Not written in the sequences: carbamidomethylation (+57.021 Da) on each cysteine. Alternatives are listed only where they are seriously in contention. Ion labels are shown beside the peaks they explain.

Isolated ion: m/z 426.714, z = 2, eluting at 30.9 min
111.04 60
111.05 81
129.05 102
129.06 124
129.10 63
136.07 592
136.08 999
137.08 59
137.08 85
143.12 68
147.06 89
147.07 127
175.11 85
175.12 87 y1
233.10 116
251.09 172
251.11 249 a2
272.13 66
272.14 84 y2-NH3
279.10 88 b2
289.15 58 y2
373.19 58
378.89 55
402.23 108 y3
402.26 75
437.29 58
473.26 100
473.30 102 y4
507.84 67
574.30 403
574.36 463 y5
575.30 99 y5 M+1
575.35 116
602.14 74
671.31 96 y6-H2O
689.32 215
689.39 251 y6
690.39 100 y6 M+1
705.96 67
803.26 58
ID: YDTAINR (firm)
Cleavages seen: 6 of 6 | Residues the ladder does not order: none

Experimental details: Peptides were generated by digestion with trypsin. Spectra from Orbitrap Fusion Lumos. Expect fragment mass errors of up to 0.5 m/z.